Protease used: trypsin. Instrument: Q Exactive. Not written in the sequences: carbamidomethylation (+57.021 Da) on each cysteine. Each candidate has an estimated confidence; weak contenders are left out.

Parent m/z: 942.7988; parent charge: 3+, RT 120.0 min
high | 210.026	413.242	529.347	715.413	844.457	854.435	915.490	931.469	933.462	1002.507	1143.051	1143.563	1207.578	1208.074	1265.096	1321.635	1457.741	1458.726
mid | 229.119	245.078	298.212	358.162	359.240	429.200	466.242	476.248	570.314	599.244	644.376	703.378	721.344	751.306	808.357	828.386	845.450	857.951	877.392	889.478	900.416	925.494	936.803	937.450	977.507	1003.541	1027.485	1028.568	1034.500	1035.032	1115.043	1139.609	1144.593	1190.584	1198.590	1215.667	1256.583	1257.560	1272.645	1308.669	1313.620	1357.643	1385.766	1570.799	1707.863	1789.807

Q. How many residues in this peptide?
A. The peptide is 26 residues long.

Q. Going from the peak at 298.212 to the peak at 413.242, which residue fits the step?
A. The interval measures 115.030 and matches aspartate (D), residue mass 115.027.

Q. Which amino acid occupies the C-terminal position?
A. R, arginine.

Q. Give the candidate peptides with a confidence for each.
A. LAIDEGCNFVHLGQEDLAEADVAAIR
Posterior probability: 0.99

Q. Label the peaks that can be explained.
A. internal ID 229.119 | internal DE 245.078 | b_3 298.212 | internal IDE 358.162 | y_3 359.240 | b_4 413.242 | internal AIDE 429.200 | y_5 529.347 | y_6 644.376 | y_7 715.413 | y_8 844.457 | y_16 2+ 854.435 | y_9 915.490 | precursor-H2O 3+ 936.803 | y_18 2+ 977.507 | y_10 1028.568 | y_21 2+ 1143.051 | y_22-H2O 2+ 1198.590 | y_22 2+ 1207.578 | y_22 2+ iso1 1208.074 | b_11 1256.583 | y_23 2+ 1265.096 | y_12 1272.645 | y_24 2+ 1321.635 | y_14 1457.741 | y_15 1570.799 | y_16 1707.863

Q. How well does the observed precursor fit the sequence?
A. The deviation from the calculated m/z of 942.7957 is +3.2 ppm.

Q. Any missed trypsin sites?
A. None.

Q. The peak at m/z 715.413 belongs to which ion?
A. m/z 715.413 is due to y_7, that is, the last 7 residues (ADVAAIR), charge 1+.

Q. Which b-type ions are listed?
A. b3, b4 and b11.